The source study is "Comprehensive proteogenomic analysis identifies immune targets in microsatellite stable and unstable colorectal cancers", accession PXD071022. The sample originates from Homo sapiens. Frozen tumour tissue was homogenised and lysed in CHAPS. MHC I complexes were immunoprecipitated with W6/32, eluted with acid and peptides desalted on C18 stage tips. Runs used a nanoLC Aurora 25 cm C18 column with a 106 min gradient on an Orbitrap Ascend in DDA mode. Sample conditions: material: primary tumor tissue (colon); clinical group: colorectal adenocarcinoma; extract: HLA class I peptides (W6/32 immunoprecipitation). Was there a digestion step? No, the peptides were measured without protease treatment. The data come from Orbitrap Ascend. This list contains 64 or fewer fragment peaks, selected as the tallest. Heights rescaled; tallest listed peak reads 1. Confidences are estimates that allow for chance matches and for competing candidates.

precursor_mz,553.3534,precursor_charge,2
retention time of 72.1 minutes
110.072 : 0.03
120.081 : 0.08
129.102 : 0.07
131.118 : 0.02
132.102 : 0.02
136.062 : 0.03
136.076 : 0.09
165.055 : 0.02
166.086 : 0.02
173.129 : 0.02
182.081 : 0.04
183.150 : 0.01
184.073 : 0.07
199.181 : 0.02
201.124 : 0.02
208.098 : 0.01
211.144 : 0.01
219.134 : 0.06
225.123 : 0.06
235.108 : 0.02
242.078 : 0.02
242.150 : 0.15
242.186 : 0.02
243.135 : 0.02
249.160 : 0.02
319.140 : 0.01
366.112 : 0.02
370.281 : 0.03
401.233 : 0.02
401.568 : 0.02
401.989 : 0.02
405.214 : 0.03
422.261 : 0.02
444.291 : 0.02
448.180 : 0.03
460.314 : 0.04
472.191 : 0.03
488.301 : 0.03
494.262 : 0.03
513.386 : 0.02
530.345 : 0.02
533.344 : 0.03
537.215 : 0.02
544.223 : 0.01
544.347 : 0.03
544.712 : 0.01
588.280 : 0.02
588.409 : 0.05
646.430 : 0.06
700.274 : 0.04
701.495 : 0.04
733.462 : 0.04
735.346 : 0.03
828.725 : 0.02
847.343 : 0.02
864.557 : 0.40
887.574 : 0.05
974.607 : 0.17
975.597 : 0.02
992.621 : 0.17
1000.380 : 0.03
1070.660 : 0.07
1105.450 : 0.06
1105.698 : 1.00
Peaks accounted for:
y1 132.102
Y immonium 136.076
b2-NH3 225.123
b2 242.150
y2-H2O 242.186
int(KIK) 370.281
b3 405.214
y8-NH3++ 488.301
precursor-H2O++ 544.347
y5 588.409
y6 701.495
y7 864.557
b8 974.607
y8-NH3 975.597
y8 992.621
precursor 1105.698
What it could be:
1) IQYLSKIKI (99%)
Mods: none; Formula: C53H92N12O13; Monoisotopic mass: 1104.6907 Da; Precursor error: +1.4 ppm; Bonds covered: 5 of 8; Species: Homo sapiens